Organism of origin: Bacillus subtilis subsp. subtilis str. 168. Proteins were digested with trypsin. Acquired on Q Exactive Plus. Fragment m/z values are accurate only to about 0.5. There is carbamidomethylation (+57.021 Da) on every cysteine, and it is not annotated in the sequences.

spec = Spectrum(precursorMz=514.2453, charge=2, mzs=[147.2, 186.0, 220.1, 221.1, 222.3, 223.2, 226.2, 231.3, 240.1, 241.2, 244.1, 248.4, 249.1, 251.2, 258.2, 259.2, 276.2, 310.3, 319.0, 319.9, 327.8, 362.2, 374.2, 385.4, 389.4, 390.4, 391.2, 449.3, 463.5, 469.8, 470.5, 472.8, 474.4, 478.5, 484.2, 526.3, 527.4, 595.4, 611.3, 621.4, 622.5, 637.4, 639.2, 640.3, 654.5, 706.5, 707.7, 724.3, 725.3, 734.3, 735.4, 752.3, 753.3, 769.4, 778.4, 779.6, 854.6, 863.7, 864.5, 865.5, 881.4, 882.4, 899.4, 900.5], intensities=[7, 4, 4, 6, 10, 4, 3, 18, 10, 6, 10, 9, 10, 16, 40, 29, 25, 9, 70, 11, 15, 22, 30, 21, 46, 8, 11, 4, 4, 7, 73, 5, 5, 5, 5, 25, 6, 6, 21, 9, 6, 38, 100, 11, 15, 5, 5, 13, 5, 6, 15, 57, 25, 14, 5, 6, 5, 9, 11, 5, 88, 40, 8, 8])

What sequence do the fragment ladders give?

Precursor record: m/z 514.2453 | charge 2+ | neutral mass 1026.476 Da.

Take water plus a proton (19.018) as the start and read the y series from the C-terminus:
y1 147.2: +128.2 = K/Q
y2 276.2: +129.0 = E
y3 389.4: +113.2 = L/I
y4 526.3: +136.9 = H
y5 654.5: +128.2 = K/Q
y6 769.4: +114.9 = D
The gap from the last y ion to the whole peptide (MH+) is 258.1, which corresponds to a mass that would fit E + E

From a start of one proton (1.007), the b ions read from the N-terminal end:
b(n) 374.2: +373.2 = residues not identified by this step
b(n) 639.2: +265.0 = a gap that could be H + K/Q
b(n) 752.3: +113.1 = L/I
b(n) 881.4: +129.1 = E
(MH+ - H2O) less the final b ion: 128.1 = K/Q

Putting the steps together: {258.1}D(K/Q)HLE(K/Q). This is not a full sequence. Mass does not tell L from I, so L stands for either.

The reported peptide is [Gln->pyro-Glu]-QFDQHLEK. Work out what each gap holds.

258.1: [Gln->pyro-Glu]-QF, 258.100 by calculation
Whole peptide: calculated 1026.477 Da, measured 1026.476.

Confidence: secure
Fragment matches: 147.2 y1, 231.3 a2, 258.2 y2-H2O, 276.2 y2, 327.8 y5 2+, 374.2 b3, 385.4 y6 2+, 389.4 y3, 390.4 y3 13C, 484.2 b4-H2O, 526.3 y4, 527.4 y4 13C, 611.3 a5, 639.2 b5, 640.3 b5 13C, 654.5 y5, 734.3 b6-H2O, 735.4 b6-NH3, 752.3 b6, 753.3 b6 13C, 769.4 y6, 881.4 b7, 882.4 b7 13C, 899.4 y7-NH3